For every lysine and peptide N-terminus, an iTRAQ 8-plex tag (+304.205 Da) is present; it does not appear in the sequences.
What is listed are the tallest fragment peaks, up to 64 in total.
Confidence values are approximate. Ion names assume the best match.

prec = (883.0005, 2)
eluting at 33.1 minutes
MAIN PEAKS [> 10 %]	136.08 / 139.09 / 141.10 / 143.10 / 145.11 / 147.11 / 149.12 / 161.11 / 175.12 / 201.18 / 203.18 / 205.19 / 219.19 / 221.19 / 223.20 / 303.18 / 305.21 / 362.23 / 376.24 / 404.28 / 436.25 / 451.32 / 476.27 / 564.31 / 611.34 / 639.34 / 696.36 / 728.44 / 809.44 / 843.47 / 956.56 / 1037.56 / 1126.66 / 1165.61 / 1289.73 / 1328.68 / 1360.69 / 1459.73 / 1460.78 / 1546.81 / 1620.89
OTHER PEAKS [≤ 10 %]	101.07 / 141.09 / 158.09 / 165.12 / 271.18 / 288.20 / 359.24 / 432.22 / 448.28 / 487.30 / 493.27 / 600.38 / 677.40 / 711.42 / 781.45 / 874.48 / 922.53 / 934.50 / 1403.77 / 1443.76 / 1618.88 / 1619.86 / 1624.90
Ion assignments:
101.07  immonium Q
136.08  immonium Y
158.09  y1-NH3
175.12  y1
271.18  y2-NH3
288.20  y2
305.21  tag ion
359.24  y3
362.23  b1
448.28  a2
476.27  b2
487.30  y4
600.38  y5
611.34  a3
639.34  b3
696.36  b4
711.42  y6-NH3
728.44  y6
781.45  a5
809.44  b5
843.47  y7
874.48  precursor-NH3^2
922.53  b6
956.56  y8
1037.56  b7
1126.66  y10
1165.61  b8
1289.73  y11
1403.77  y12
1460.78  b11-NH3
Peptide: GNYGLLDQIQALR
Reliability: high
Chemical formula: C71[13C]7H129N22[15N]O23
Monoisotopic mass: 1763.9837 Da
Precursor error: +1.6 ppm
Backbone bonds with an ion: 12 of 12
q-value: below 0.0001

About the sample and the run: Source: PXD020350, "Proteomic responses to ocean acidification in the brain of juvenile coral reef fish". The sample was taken from Acanthochromis polyacanthus. The sample: material: whole brain; time: juvenile, 5 weeks old; extract: protein, tryptic peptides, SCX fractionated; mixed channels: control and elevated CO2 (short-term, long-term, inter-generational) for sensitive and tolerant parental phenotypes. Enzyme: trypsin. Instrument used: Q Exactive HF.